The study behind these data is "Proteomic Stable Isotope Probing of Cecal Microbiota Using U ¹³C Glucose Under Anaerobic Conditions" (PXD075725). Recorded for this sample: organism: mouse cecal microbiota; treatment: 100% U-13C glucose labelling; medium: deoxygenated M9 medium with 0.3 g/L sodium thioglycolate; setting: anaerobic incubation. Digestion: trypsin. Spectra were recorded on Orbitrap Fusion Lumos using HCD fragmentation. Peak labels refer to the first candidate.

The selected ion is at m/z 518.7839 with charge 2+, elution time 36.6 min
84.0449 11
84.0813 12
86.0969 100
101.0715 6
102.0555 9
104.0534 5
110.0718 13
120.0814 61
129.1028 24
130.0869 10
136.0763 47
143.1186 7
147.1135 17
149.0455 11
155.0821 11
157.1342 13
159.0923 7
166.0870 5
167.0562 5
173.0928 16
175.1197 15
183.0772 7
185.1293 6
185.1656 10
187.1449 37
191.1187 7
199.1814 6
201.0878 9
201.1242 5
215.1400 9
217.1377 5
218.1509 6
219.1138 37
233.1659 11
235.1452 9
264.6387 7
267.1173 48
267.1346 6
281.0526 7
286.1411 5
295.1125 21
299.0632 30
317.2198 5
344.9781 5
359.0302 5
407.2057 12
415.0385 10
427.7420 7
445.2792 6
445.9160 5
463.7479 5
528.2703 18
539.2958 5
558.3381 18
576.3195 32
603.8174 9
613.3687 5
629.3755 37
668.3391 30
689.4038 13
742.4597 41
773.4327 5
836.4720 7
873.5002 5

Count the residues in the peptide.
The peptide has 9 residues.

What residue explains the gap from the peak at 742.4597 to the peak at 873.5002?
They sit 131.0405 apart, and that matches methionine (M) (residue mass 131.0405).

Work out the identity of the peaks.
175.12  y1
558.34  y5
629.38  y6
742.46  y7
873.50  y8
295.11  b2
267.12  a2
86.10  Imm-L/I
104.05  Imm-M
136.08  Imm-Y

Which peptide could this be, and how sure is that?
YMIAGNVLR
How sure: confident, 99%

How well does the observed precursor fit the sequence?
With a calculated m/z of 518.7840, the error comes to -0.3 ppm.

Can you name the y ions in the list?
y1, y5, y6, y7 and y8.

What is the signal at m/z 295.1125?
The peak at m/z 295.1125 is b2: the first 2 residues (YM), charge 1+.